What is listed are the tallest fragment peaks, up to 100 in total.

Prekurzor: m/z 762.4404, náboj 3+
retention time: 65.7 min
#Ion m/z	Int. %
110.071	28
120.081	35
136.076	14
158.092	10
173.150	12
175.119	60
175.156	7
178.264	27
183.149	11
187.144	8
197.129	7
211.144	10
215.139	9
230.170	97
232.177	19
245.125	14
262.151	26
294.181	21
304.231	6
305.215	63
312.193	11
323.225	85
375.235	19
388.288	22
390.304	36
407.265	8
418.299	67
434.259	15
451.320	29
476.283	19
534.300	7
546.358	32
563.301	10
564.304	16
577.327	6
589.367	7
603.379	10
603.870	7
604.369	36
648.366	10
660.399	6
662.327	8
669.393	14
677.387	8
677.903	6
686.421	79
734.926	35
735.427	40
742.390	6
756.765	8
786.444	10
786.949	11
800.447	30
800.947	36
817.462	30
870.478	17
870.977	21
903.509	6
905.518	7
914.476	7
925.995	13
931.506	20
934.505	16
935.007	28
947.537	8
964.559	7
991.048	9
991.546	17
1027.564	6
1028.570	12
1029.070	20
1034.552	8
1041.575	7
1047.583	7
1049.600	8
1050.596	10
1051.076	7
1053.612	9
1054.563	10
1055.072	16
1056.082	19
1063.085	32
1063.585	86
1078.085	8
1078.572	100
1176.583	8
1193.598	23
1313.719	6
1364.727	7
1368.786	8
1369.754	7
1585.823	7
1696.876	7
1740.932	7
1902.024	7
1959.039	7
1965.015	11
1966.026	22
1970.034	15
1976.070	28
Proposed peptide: [TMTpro]-LQGGK[TMTpro]DFNMPLTISR
Est. probability: 0.99
PTMs: a TMTpro tag on the N-terminus and a TMTpro tag on K5; Formula: C89[13C]14H171N23[15N]4O28S; Monoisotopic mass: 2284.2859 Da; Error: +5.9 ppm; Bond coverage: 14 of 14; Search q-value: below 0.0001; Source protein: LIM domain-binding protein 3 (Ldb3, Q9JKS4); Protein positions: 17-31; Organism: Mus musculus; Neutral mass: 2284.299 Da; Stretches of unproven order: none
Matched peaks: {"y9": 1078.572, "y6": 686.421, "b1": 418.299, "whole tag": 305.215, "y1": 175.119, "b8^2+ M+1": 735.427, "b6^2+": 604.369, "a1": 390.304, "b9^2+ M+1": 800.947, "immonium F": 120.081, "b8^2+": 734.926, "b2": 546.358, "b9^2+": 800.447, "y7": 817.462, "y14^2+ M+1": 935.007, "y2": 262.151, "y10": 1193.598, "int(PLT-18)": 294.181, "y13^2+ M+1": 870.977, "y8": 931.506, "y4": 476.283, "y3": 375.235, "y13^2+": 870.478, "y14^2+": 934.505, "y6-17": 669.393, "y2-17": 245.125, "y14-17^2+": 925.995, "int(PL-28)": 183.149, "int(PLT)": 312.193, "b3": 603.379, "int(PL)": 211.144, "y1-17": 158.092, "int(LT)": 215.139, "int(LT-28)": 187.144, "precursor-17^3+": 756.765, "y10-17": 1176.583, "b11^2+": 905.518, "y5": 589.367, "b14-17^2+": 1047.583, "y8-17": 914.476, "int(LT-18)": 197.129, "b7^2+": 677.903, "b4": 660.399}

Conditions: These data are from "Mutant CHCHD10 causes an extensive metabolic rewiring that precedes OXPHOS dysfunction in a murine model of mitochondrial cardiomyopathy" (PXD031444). This one is from Mus musculus. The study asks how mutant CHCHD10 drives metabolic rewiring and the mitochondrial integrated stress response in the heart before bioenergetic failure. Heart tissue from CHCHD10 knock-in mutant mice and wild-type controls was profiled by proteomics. Sample conditions: material: heart. Peptides were generated by digestion with trypsin. The peptide ions were fragmented by HCD; the mass spectrometer was Orbitrap Fusion Lumos.